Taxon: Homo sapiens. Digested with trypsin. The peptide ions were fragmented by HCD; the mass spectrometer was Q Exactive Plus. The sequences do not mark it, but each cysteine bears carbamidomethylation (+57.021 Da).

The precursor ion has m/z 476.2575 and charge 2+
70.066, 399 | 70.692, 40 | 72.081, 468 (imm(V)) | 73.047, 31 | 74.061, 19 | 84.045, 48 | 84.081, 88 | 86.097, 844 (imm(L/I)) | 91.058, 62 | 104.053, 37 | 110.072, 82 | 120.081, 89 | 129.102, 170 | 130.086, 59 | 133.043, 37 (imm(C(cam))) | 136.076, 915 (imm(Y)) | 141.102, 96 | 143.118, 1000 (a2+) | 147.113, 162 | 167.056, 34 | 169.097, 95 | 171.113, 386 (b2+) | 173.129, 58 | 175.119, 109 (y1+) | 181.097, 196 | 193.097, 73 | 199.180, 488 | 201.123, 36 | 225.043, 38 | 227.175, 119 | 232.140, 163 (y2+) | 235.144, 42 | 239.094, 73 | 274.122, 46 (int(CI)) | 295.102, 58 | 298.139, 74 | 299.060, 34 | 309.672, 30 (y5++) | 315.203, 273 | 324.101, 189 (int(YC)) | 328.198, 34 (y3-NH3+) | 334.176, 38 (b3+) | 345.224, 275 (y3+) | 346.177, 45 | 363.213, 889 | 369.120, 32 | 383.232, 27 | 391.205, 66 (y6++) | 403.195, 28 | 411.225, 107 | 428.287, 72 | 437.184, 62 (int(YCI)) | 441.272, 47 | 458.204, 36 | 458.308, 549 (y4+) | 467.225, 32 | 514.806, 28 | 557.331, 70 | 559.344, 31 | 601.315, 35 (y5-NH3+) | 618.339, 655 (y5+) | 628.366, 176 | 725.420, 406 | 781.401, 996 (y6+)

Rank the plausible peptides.
AVYCIIGR (0.99)
Probably co-isolated: LLPAELPAK, 2+, precursor 476.30. Ions: 147.113 [y1+] | 227.175 [b2+] | 315.203 [y3+] | 428.287 [y4+] | 557.331 [y5+] | 628.366 [y6+] | 725.420 [y7+]